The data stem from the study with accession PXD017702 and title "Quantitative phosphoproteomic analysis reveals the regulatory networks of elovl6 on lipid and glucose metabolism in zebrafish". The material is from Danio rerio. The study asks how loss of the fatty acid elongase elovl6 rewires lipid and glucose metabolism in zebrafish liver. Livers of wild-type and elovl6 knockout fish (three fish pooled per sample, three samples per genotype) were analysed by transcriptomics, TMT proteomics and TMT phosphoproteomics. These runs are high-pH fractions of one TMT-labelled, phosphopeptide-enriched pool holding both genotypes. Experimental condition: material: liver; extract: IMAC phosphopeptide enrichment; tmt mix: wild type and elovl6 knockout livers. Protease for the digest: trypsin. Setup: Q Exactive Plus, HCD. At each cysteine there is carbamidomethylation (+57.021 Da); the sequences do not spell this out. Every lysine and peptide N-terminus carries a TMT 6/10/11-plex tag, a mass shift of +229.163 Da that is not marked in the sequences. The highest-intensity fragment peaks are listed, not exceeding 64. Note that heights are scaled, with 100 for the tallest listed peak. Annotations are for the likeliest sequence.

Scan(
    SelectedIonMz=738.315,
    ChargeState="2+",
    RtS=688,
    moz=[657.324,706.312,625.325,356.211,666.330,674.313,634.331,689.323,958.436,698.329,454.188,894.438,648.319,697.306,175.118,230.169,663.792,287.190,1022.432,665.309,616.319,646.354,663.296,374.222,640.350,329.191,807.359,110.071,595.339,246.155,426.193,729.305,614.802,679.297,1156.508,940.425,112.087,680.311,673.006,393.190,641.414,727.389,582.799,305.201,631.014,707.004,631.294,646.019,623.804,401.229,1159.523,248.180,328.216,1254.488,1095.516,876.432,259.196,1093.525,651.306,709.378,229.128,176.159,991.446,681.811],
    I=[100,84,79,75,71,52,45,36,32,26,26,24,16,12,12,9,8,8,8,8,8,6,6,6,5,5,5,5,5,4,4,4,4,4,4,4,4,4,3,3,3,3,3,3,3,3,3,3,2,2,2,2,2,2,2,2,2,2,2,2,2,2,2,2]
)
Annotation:
175.118  y1 +R
246.155  y2 +A
393.190  y3 +M[Oxidation]
1022.432  y8
287.190  b1 +G
454.188  b2 +S[Phospho]
679.297  b4 +PQ
807.359  b5 +Q
229.128  y2-NH3
329.191  y3-CH4SO
958.436  y8-CH4SO
356.211  b2-H3PO4
709.378  b5-H3PO4
259.196  a1
426.193  a2
651.306  a4
689.323  p-H3PO4^2
706.312  p-CH4SO^2
729.305  p-H2O^2
112.087  imm R-NH3
230.169  tag ion
Call: GS[Phospho]PQQM[Oxidation]EM[Oxidation]AR
Probability: 99%
Other possibilities: none
Monoisotopic mass: 1474.6149 Da | Explained intensity: 38% | Backbone bonds with an ion: 7 of 9 | Precursor neutral mass: 1474.615 Da